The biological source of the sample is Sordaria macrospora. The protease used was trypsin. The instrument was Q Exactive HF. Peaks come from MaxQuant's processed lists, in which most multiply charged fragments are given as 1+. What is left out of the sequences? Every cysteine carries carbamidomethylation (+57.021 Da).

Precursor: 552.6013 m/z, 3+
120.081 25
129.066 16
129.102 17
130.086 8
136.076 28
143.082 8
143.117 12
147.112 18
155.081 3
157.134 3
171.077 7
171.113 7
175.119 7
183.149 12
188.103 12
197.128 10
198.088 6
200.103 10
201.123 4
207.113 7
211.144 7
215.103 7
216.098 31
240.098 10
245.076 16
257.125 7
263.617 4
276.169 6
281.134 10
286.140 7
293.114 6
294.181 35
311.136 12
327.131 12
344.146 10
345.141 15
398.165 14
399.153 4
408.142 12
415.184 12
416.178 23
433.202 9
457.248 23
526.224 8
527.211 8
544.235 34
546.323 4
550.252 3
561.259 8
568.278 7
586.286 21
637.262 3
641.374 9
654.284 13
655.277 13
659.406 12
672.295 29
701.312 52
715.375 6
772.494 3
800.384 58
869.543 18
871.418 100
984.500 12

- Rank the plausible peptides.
  NTEAQQIAVDEYFK
Estimated probability: 99%

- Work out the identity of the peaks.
  120.081 is immonium F, 129.102 is y1-18, 130.086 is y1-17, 136.076 is immonium Y, 143.117 is int(AV-28), 147.112 is y1, 171.113 is int(AV), 188.103 is a2, 198.088 is b2-18, 200.103 is int(AQ), 215.103 is int(VD), 216.098 is b2, 245.076 is int(DE), 257.125 is int(QQ), 276.169 is y2-18, 286.140 is int(AVD), 293.114 is int(EY), 294.181 is y2, 327.131 is b3-18, 344.146 is int(VDE), 345.141 is b3, 398.165 is b4-18, 399.153 is b4-17, 408.142 is int(DEY), 415.184 is int(AVDE), 416.178 is b4, 457.248 is y3, 526.224 is b5-18, 527.211 is b5-17, 544.235 is b5, 568.278 is y4-18, 586.286 is y4, 654.284 is b6-18, 672.295 is b6, 701.312 is y5, 800.384 is y6, 871.418 is y7, 984.500 is y8

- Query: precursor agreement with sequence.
  The m/z calculates to 552.6019, so the error is -1.1 ppm.

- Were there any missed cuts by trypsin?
  Missed sites: 0.